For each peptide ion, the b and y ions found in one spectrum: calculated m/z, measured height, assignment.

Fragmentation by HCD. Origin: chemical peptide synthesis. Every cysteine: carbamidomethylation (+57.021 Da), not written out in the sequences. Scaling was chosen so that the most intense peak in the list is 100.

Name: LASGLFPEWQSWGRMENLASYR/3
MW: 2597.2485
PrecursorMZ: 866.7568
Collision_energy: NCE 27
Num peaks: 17
185.128 6 b2
272.160 1 b3
329.182 5 b4
442.266 4 b5
589.334 3 b6
598.796 1 y10(2+)
723.378 1 y6
735.351 1 y12(2+)
799.381 4 y13(2+)
892.420 6 y14(2+)
956.942 4 y15(2+)
1005.468 100 y16(2+)
1079.002 39 y17(2+)
1135.544 6 y18(2+)
1164.055 9 y19(2+)
1207.571 24 y20(2+)
1243.089 4 y21(2+)

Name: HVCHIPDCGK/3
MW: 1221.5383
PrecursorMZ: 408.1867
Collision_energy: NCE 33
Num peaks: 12
147.113 7 y1
204.134 11 y2
237.135 19 b2
267.616 33 b4(2+)
288.626 23 y5(2+)
364.165 67 y3
397.165 18 b3
479.192 32 y4
534.224 65 b4
576.245 100 y5
647.308 4 b5
689.329 5 y6

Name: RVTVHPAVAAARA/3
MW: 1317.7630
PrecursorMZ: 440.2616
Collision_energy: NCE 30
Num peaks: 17
297.180 30 b5(2+)
317.193 5 y3
345.706 12 b6(2+)
357.224 3 b3
363.716 51 y8(2+)
381.224 25 b7(2+)
388.230 20 y4
430.759 5 b8(2+)
432.246 2 y9(2+)
456.293 42 b4
459.267 50 y5
466.277 3 b9(2+)
501.796 2 b10(2+)
558.336 73 y6
593.352 100 b5
629.373 41 y7
726.426 36 y8

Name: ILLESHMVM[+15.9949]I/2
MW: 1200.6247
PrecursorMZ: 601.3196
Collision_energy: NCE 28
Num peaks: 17
132.102 8 y1
227.175 70 b2
279.137 27 y2
340.259 7 b3
412.720 2 b7(2+)
462.255 4 b8(2+)
488.236 5 y8(2+)
535.772 10 b9(2+)
646.305 6 y5
693.393 5 b6
733.337 14 y6
824.433 15 b7
862.380 25 y7
923.502 25 b8
975.464 100 y8
1070.537 12 b9
1088.548 23 y9

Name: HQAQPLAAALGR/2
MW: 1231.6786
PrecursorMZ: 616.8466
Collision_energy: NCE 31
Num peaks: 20
175.119 3 y1
232.140 2 y2
266.125 56 b2
337.162 12 b3
345.224 2 y3
384.740 3 y8(2+)
416.262 4 y4
465.220 23 b4
487.299 7 y5
548.317 2 y11(2+)
558.336 8 y6
671.420 4 y7
675.357 1 b6
746.394 1 b7
768.473 88 y8
817.432 1 b8
888.469 1 b9
896.531 26 y9
967.568 100 y10
1095.627 24 y11

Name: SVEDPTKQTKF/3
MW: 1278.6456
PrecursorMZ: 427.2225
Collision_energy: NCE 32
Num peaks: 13
166.086 28 y1
187.108 31 b2
294.181 21 y2
376.719 4 y6(2+)
395.229 9 y3
425.245 100 y7(2+)
482.759 8 y8(2+)
523.287 15 y4
547.280 9 y9(2+)
651.382 23 y5
752.430 25 y6
849.483 35 y7
964.510 5 y8

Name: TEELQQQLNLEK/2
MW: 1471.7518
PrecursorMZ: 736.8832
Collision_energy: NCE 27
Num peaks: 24
147.113 20 y1
231.098 93 b2
276.155 24 y2
360.140 100 b3
389.239 23 y3
473.224 31 b4
500.775 8 y8(2+)
503.282 48 y4
557.317 8 y9(2+)
601.283 14 b5
616.366 34 y5
621.838 11 y10(2+)
686.359 2 y11(2+)
729.341 10 b6
744.425 37 y6
857.400 8 b7
872.484 63 y7
970.484 7 b8
1000.542 65 y8
1084.527 3 b9
1113.626 39 y9
1197.611 7 b10
1242.669 36 y10
1326.654 2 b11

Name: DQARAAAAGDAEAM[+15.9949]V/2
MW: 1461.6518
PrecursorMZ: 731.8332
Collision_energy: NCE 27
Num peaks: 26
118.086 2 y1
244.093 11 b2
265.122 100 y2
315.130 6 b3
336.159 43 y3
464.218 23 b10(2+)
465.201 4 y4
471.231 8 b4
499.736 32 b11(2+)
536.238 9 y5
542.268 6 b5
564.257 90 b12(2+)
599.776 76 b13(2+)
613.305 23 b6
673.294 27 b14(2+)
684.342 34 b7
708.287 6 y7
755.379 41 b8
779.324 8 y8
812.401 10 b9
850.361 5 y9
927.428 33 b10
998.465 37 b11
1127.508 74 b12
1198.545 75 b13
1219.574 5 y13